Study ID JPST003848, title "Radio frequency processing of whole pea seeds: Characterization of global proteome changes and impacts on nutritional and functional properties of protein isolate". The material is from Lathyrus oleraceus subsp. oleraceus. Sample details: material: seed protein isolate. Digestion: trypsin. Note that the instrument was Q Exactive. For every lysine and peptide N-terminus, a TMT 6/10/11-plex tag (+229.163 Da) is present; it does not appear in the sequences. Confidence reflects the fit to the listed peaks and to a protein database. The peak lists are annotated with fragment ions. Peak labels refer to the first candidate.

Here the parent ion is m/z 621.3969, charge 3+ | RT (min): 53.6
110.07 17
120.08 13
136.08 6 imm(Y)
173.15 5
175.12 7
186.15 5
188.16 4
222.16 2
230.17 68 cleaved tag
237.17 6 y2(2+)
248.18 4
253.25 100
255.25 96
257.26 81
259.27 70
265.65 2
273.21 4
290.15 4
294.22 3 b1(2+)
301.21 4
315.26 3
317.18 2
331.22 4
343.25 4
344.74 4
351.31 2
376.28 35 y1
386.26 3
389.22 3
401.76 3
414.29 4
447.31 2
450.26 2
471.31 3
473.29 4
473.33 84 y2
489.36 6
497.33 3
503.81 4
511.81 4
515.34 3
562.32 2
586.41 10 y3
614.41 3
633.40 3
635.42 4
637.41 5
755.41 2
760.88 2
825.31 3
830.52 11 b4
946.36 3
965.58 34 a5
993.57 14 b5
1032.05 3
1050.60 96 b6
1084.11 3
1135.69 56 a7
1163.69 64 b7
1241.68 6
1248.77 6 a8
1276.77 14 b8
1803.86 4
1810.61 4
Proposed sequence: KEGGYGLIIPK, probability 0.99
PTMs: only the fixed ones
Monoisotopic mass: 1861.1646 Da
Error: +2.3 ppm
Share of listed intensity explained: 49%